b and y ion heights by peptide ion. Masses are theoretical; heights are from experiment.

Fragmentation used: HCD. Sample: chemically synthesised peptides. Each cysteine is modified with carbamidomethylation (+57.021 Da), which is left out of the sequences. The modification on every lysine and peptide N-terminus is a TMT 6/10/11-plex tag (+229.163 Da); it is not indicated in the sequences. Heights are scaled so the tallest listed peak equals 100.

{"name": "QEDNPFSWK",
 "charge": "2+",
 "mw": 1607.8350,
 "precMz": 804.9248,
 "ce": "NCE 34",
 "productMz": [358.229, 376.276, 487.271, 562.355, 602.298, 649.387, 716.341, 813.394, 893.508, 960.462, 1007.551, 1047.495, 1122.578, 1233.574, 1251.621],
 "RelativeIntensity": [32, 46, 21, 29, 100, 29, 46, 7, 36, 11, 29, 7, 7, 4, 7],
 "ion": ["b1", "y1", "b2", "y2", "b3", "y3", "b4", "b5", "y5", "b6", "y6", "b7", "y7", "b8", "y8"]}

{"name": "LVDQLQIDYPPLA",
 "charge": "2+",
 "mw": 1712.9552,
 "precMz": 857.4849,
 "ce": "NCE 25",
 "productMz": [300.192, 397.245, 557.350, 560.308, 685.408, 798.492, 926.551, 1039.635, 1154.662, 1317.725],
 "RelativeIntensity": [6, 100, 3, 3, 4, 7, 11, 6, 23, 63],
 "ion": ["y3", "y4", "b3", "y5", "b4", "b5", "b6", "b7", "b8", "b9"]}

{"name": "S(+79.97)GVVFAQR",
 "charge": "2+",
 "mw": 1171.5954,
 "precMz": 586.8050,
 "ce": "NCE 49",
 "productMz": [175.119, 303.178, 397.169, 454.190, 521.283, 553.258, 620.352, 652.327, 719.420, 776.441, 799.395],
 "RelativeIntensity": [100, 10, 7, 2, 11, 14, 7, 9, 12, 4, 1],
 "ion": ["y1", "y2", "b1", "b2", "y4", "b3", "y5", "b4", "y6", "y7", "b5"]}

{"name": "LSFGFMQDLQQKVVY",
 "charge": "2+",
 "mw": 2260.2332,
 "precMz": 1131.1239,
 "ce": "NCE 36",
 "productMz": [343.254, 430.286, 577.355, 634.376, 737.476, 781.445, 865.534, 912.485, 941.518, 991.053, 993.593, 1040.587, 1106.677, 1155.571, 1221.704, 1268.655, 1396.713],
 "RelativeIntensity": [94, 72, 36, 39, 43, 58, 34, 35, 100, 61, 20, 40, 25, 62, 10, 15, 12],
 "ion": ["b1", "b2", "b3", "b4", "y4", "b5", "y5", "b6", "b12²⁺", "b13²⁺", "y6", "b14²⁺", "y7", "b8", "y8", "b9", "b10"]}

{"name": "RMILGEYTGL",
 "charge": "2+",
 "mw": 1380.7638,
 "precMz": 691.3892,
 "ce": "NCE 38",
 "productMz": [132.102, 189.123, 290.171, 386.271, 400.754, 453.234, 465.276, 517.312, 546.807, 597.331, 625.842, 630.396, 743.480, 800.501, 929.544, 1092.607, 1193.655, 1250.677],
 "RelativeIntensity": [23, 30, 13, 12, 9, 1, 100, 5, 37, 17, 19, 6, 5, 8, 45, 9, 1, 3],
 "ion": ["y1", "y2", "y3", "b1", "b5²⁺", "y4", "b6²⁺", "b2", "b7²⁺", "b8²⁺", "b9²⁺", "b3", "b4", "b5", "b6", "b7", "b8", "b9"]}

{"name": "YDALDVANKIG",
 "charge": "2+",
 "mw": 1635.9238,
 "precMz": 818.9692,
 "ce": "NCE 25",
 "productMz": [393.234, 508.260, 546.381, 579.298, 660.424, 692.382, 724.911, 731.461, 781.453, 807.409, 830.530, 906.477, 977.514, 1129.678, 1244.705],
 "RelativeIntensity": [25, 71, 10, 16, 17, 22, 73, 32, 100, 85, 64, 11, 12, 31, 9],
 "ion": ["b1", "b2", "y3", "b3", "y4", "b4", "b9²⁺", "y5", "b10²⁺", "b5", "y6", "b6", "b7", "y9", "y10"]}

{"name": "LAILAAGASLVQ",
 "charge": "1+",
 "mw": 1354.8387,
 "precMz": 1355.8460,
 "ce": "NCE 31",
 "productMz": [147.076, 246.145, 343.254, 414.291, 446.261, 527.375, 640.460, 645.357, 711.497, 716.394, 782.534, 839.555, 910.592, 997.624, 1110.708, 1209.777],
 "RelativeIntensity": [2, 4, 19, 49, 1, 82, 93, 1, 100, 1, 72, 51, 53, 53, 15, 31],
 "ion": ["y1", "y2", "b1", "b2", "y4", "b3", "b4", "y7", "b5", "y8", "b6", "b7", "b8", "b9", "b10", "b11"]}

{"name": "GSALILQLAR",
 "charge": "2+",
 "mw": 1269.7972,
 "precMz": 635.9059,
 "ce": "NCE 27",
 "productMz": [175.119, 246.156, 287.192, 359.240, 374.224, 445.261, 487.299, 558.345, 600.383, 671.429, 713.467, 784.513, 897.588, 912.572, 984.620, 1025.656, 1096.693],
 "RelativeIntensity": [100, 5, 16, 7, 12, 19, 11, 41, 23, 88, 24, 45, 17, 50, 15, 26, 46],
 "ion": ["y1", "y2", "b1", "y3", "b2", "b3", "y4", "b4", "y5", "b5", "y6", "b6", "y8", "b7", "y9", "b8", "b9"]}

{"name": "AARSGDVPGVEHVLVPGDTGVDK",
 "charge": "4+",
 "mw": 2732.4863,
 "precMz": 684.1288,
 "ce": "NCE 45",
 "productMz": [301.207, 376.276, 394.217, 443.751, 469.251, 491.303, 492.277, 520.788, 570.322, 590.371, 634.843, 647.393, 703.373, 748.440, 752.907, 787.426, 863.467, 886.494, 920.489, 1017.541, 1040.569, 1139.637, 1268.680],
 "RelativeIntensity": [2, 31, 26, 6, 20, 13, 3, 30, 35, 3, 100, 7, 14, 8, 1, 15, 3, 7, 6, 12, 8, 4, 13],
 "ion": ["b1", "y1", "b6²⁺", "b7²⁺", "b12³⁺", "y2", "b8²⁺", "b9²⁺", "b10²⁺", "y3", "b11²⁺", "y4", "b12²⁺", "y5", "b13²⁺", "b6", "y6", "b7", "y7", "y8", "b9", "b10", "b11"]}

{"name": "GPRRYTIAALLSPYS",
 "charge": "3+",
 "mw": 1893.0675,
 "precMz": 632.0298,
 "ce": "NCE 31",
 "productMz": [106.050, 269.113, 366.166, 453.198, 537.325, 572.843, 608.362, 664.904, 721.446, 764.962, 895.020],
 "RelativeIntensity": [7, 14, 46, 8, 3, 3, 12, 34, 38, 100, 3],
 "ion": ["y1", "y2", "y3", "y4", "b7²⁺", "b8²⁺", "b9²⁺", "b10²⁺", "b11²⁺", "b12²⁺", "b14²⁺"]}